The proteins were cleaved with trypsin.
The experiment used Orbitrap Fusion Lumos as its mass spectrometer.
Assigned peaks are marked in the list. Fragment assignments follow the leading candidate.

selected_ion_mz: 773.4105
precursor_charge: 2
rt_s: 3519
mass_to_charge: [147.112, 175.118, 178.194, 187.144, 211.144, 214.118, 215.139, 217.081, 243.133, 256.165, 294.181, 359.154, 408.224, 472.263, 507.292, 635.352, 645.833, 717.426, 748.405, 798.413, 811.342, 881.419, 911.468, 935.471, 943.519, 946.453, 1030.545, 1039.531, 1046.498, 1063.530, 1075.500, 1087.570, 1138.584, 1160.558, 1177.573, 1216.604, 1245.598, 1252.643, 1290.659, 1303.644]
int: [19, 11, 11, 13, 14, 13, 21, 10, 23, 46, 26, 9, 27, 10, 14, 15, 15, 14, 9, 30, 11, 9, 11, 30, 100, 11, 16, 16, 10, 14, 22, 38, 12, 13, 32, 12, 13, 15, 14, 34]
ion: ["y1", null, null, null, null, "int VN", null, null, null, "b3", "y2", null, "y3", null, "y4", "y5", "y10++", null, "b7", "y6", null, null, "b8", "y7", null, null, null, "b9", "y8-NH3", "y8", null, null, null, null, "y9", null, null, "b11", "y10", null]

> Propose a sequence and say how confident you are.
{"AALLNQHYQVNFK": "99%"}

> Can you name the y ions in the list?
y1, y2, y3, y4, y5, y6, y7, y8, y9 and y10.

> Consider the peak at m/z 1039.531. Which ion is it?
m/z 1039.531 represents b9, namely the first 9 residues (AALLNQHYQ), charge 1+.

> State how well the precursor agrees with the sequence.
The theoretical m/z is 773.4123, which gives an error of -2.3 ppm.

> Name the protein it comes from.
Bifunctional glutamate/proline--tRNA ligase (EPRS1, P07814), residues 217 to 229.